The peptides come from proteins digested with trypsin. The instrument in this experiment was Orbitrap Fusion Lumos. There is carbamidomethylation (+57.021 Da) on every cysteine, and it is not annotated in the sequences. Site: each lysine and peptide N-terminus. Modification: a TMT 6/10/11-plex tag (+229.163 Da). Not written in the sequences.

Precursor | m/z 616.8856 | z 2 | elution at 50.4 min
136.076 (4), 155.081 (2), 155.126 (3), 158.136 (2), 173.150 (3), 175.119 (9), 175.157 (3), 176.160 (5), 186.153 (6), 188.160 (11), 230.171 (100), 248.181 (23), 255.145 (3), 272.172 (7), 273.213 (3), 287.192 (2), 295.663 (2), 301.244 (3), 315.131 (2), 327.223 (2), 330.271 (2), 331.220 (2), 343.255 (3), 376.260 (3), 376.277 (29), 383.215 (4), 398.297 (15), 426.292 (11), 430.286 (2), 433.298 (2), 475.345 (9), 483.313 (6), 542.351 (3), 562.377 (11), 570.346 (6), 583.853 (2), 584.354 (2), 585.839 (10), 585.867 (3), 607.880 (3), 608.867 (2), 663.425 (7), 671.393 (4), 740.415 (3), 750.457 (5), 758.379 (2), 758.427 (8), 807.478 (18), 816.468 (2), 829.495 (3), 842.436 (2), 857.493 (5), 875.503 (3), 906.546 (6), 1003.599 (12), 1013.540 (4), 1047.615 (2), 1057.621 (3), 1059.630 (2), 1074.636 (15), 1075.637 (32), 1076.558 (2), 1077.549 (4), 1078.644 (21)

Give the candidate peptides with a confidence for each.
  PVGSTSVK | high

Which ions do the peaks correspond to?
376.277 → y1
475.345 → y2
562.377 → y3
663.425 → y4
750.457 → y5
807.478 → y6
906.546 → y7
327.223 → b1
426.292 → b2
483.313 → b3
570.346 → b4
671.393 → b5
758.427 → b6
857.493 → b7
740.415 → b6-H2O
398.297 → a2
542.351 → a4
829.495 → a7
607.880 → prec-H2O 2+
230.171 → intact tag

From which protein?
PDZ and LIM domain protein 5 (Pdlim5, Q8CI51), residues 351 to 358.